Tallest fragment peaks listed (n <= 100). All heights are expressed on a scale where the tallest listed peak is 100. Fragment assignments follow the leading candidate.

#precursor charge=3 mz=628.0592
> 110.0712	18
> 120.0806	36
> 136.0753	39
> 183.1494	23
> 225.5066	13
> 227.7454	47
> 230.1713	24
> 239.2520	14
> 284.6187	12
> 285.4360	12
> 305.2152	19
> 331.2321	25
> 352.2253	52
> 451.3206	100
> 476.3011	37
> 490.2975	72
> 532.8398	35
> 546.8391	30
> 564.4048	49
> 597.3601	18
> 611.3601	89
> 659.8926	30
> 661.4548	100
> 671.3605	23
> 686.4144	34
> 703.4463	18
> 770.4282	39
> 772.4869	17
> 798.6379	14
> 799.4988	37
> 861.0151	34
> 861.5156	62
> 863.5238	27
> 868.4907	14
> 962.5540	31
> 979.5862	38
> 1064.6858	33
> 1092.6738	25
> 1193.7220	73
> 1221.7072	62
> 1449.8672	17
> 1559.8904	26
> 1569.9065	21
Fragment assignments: y1 +K[TMTpro] 451.3206, y2 +L 564.4048, y3 +P 661.4548, y3^2 331.2321, b3 +[TMTpro]-RLE 703.4463, b3^2 352.2253, b5 +IY 979.5862, b5^2 490.2975, b6 +L 1092.6738, b6^2 546.8391, b7 +E 1221.7072, b7^2 611.3601, b8^2 +P 659.8926, y4-H2O 772.4869, b3-NH3 686.4144, b4-NH3 799.4988, b5-NH3 962.5540, a6 1064.6858, a7 1193.7220, imm. Y 136.0753, cleaved tag 305.2152
Proposed peptide: [TMTpro]-RLEIYLEPLK[TMTpro]
Confidence in the match: 0.99
Formula: C76[13C]14H150N16[15N]4O22
Calculated mass: 1881.1585 Da
Error: -1.4 ppm
From protein: Protrudin (ZFYVE27, Q5T4F4)
Protein's organism: Homo sapiens

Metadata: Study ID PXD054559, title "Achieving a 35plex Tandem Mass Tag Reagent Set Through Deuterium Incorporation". Sample origin: Homo sapiens. Recorded for this sample: material: cells. The digesting enzyme was trypsin. Fragmentation type: HCD.